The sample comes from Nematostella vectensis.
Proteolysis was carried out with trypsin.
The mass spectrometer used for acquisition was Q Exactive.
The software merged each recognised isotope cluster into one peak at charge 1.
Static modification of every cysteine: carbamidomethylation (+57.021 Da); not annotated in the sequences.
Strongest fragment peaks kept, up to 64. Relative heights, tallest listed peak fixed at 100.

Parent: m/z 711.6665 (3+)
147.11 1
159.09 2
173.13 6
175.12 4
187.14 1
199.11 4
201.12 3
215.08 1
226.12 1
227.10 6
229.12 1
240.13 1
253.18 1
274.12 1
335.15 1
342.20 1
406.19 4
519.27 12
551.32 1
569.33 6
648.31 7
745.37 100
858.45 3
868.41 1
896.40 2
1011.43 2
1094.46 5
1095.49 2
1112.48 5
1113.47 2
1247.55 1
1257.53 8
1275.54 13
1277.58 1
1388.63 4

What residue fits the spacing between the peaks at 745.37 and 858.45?
The spacing comes out at 113.08. That corresponds to leucine or isoleucine (L/I), residue mass 113.08.

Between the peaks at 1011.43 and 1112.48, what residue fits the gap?
The spacing of 101.05 matches threonine (T), whose residue mass is 101.05.

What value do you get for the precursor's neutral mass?
The value is 2131.978 Da, the product of (m/z − 1.00728) and 3.

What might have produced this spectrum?
SIDWAHWDTYIPELACR 99%

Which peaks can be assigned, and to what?
y1 +R	175.12
y2 +C	335.15
y3 +A	406.19
y4 +L	519.27
y5 +E	648.31
y6 +P	745.37
y7 +I	858.45
b2 +SI	201.12
b7	896.40
b8 +D	1011.43
b9 +T	1112.48
b10 +Y	1275.54
b11 +I	1388.63
b9-H2O	1094.46
b10-H2O	1257.53
a2	173.13
a7	868.41
a10	1247.55
int PE-CO	199.11
int PE	227.10
int ID	229.12
immonium W	159.09